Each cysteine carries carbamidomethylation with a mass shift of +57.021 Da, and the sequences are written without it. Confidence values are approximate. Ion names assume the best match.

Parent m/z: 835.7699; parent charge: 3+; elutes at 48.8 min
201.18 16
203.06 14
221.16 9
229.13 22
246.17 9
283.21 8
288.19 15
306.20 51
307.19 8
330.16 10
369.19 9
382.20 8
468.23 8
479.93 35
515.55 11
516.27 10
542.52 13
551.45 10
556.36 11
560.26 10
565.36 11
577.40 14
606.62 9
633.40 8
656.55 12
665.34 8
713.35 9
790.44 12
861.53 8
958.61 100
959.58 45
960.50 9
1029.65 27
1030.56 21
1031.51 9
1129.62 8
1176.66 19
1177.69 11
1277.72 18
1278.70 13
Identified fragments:
246.17,y(2) +VK
577.40,y(5) +TTE
790.44,y(7) +NV
861.53,y(8) +A
958.61,y(9) +P
479.93,y(9) 2+
1029.65,y(10) +A
1176.66,y(11) +F
1277.72,y(12) +T
229.13,b(2) +VE
330.16,b(3) +T
633.40,b(6) +GVM[Oxidation]
1129.62,b(11)
565.36,b(11) 2+
665.34,b(13) 2+ +VT
560.26,y(5)-NH3
369.19,b(4)-H2O
468.23,b(5)-H2O
656.55,b(13)-H2O 2+
201.18,a(2)
515.55,y(10) 2+ or b(10) 2+
959.58,y(9) isotope
1177.69,y(11) isotope
1278.70,y(12) isotope
Rank 1: VETGVM[Oxidation]KPGDVVTFAPANVTTEVK
ID confidence: 0.98
Molecular formula: C110H181N27O37S
Share of listed intensity explained: 67%
Backbone bonds with an ion: 12 of 23
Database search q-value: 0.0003
Neutral mass: 2504.288 Da
Order taken from the database: V1-E2, G4-M6, K7-V11, N18-V19, T20-E22, V23-K24

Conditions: Sample: Trypanosoma brucei. Recorded for this sample: strain: procyclic form 29-13; material: mitochondrial extract; extract: streptavidin pulldown of biotinylated proteins; genotype: RESC6-TurboID, RESC14 RNAi. Proteins were cut into peptides with trypsin. The spectra come from Orbitrap Fusion Lumos, and fragmentation was by HCD. Fragment tolerance: 0.5 m/z.